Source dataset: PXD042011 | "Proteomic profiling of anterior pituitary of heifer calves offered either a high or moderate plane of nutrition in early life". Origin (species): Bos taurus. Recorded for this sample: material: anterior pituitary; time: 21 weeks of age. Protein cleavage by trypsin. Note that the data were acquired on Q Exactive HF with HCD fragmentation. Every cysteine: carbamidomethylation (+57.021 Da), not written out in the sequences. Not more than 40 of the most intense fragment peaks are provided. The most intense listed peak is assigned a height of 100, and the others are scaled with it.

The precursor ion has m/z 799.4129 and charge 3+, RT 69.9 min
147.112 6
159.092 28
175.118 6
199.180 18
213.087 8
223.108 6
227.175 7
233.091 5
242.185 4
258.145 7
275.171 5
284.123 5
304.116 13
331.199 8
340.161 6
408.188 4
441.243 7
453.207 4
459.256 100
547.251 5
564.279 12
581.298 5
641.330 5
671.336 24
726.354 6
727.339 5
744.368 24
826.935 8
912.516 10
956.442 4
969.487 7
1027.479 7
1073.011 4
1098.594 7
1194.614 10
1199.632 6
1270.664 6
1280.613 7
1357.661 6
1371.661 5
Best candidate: [Gln->pyro-Glu]-QLNNKYPDAVATWLKPDPSQK (99%)
Backbone bonds with an ion: 13 of 20
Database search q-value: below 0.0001
Observed mass: 2395.217 Da
Order not fixed by the main ion series: Q1-N4, P7-D8, L14-K15, P16-D17, P18-S19
Peak annotations:
147.112 → y1
159.092 → W immonium
213.087 → int PD
242.185 → int LK
258.145 → y2-NH3
275.171 → y2
284.123 → int PDA
441.243 → y4-H2O
453.207 → b4
459.256 → y4
564.279 → b5-NH3
581.298 → b5
671.336 → y6
726.354 → b6-H2O
727.339 → b6-NH3
744.368 → b6
826.935 → y15^2+
912.516 → y8
956.442 → b8
969.487 → b17^2+
1027.479 → b9
1098.594 → y9
1199.632 → y10
1270.664 → y11
1280.613 → b12-H2O